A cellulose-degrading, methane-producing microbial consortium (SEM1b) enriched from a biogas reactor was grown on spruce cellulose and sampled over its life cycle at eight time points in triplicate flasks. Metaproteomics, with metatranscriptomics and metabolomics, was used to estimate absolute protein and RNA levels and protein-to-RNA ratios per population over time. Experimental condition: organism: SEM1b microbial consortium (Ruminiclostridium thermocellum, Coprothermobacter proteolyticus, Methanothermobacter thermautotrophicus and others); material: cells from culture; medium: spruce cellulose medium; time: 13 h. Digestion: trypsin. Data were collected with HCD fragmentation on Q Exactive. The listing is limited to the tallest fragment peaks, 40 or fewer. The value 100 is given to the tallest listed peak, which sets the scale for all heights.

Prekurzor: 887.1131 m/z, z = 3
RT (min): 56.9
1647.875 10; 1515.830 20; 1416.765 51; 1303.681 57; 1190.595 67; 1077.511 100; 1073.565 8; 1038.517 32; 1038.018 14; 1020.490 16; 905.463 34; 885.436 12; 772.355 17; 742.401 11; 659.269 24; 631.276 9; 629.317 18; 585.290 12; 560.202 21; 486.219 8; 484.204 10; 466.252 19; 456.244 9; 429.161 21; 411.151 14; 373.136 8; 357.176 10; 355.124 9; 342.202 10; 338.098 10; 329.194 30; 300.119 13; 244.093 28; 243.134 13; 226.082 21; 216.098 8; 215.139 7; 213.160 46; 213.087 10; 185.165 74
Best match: VLENEPDSEMVLLLGDYLYHGPR
Assignment confidence: very strong, 99%
Runners-up: none in contention
Formula: C119H183N29O38S; Theoretical neutral mass: 2658.3000 Da; Mass error: +6.6 ppm; Intensity explained: 90%; Cleavages seen: 15 of 22; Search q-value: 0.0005; Protein: Phosphoesterase (COPRO5265_0594, B5Y851); Organism: Coprothermobacter proteolyticus; Order taken from the database: V1-L2, P6-M10, G21-R23
Assigned peaks: 185.17 a2, 213.09 int PD, 213.16 b2, 215.14 int LE-CO, 216.10 int EN-CO, 226.08 int EN-H2O, 243.13 int LE, 244.09 int EN, 300.12 int PDS, 329.19 y3, 342.20 b3, 355.12 int ENE-H2O, 357.18 int LEN, 373.14 int ENE, 429.16 int EPDS, 456.24 b4, 466.25 y4, 486.22 int LENE, 560.20 int PDSEM, 585.29 b5, 629.32 y5, 659.27 int PDSEMV, 742.40 y6, 905.46 y7, 1020.49 y8, 1038.02 y18++, 1038.52 y18++ isotope, 1077.51 y9, 1190.60 y10, 1303.68 y11, 1416.77 y12, 1515.83 y13